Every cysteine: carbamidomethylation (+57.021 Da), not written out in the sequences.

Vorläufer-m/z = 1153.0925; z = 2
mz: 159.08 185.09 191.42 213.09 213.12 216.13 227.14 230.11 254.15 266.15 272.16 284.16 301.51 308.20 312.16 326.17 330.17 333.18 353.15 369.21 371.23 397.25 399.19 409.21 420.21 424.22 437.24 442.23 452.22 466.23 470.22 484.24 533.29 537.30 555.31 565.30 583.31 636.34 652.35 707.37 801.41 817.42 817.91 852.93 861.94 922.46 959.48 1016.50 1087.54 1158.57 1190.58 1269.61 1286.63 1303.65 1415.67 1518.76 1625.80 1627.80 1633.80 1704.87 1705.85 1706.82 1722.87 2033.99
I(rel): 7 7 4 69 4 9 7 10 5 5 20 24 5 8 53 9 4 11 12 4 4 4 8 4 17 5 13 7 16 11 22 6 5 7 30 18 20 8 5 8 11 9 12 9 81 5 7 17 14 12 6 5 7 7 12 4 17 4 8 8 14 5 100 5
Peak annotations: y(3) +KDA = 333.18, y(4) +S = 420.21, y(5) +L = 533.29, y(8) +GPN = 801.41, y(10) +GT = 959.48, y(11) +G = 1016.50, y(12) +A = 1087.54, y(13) +A = 1158.57, y(14) +Q = 1286.63, y(15) +E = 1415.67, y(17) +PI = 1625.80, y(18) +P = 1722.87, y(18)^2 = 861.94, b(2) +SA = 159.08, b(3) +L = 272.16, b(4) +P = 369.21, b(5) +D = 484.24, b(6) +V = 583.31, y(14)-NH3 = 1269.61, y(18)-H2O = 1704.87, y(18)-NH3 = 1705.85, y(18)-H2O^2 = 852.93, b(3)-H2O = 254.15, b(5)-H2O = 466.23, b(6)-H2O = 565.30, a(6) = 555.31, internal-PD-CO = 185.09, internal-PD = 213.09, internal-SK = 216.13, internal-PPI = 308.20, internal-PDV = 312.16, internal-LPD = 326.17, internal-PDVP = 409.21, internal-PPIE = 437.24, internal-IEQA = 442.23
Candidates, best first:
* SALPDVPPIEQAAGGTGPNLSKDA | 99%
PTMs: none
Error: +4.6 ppm
Intensity explained: 74%
Cleavages seen: 16 of 23
Neutral mass: 2304.170 Da

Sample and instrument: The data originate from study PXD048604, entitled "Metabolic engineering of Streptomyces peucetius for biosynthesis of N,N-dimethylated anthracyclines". Taxonomy: Streptomyces peucetius subsp. caesius. Proteolysis was carried out with trypsin. Run on Q Exactive HF, fragmented with HCD.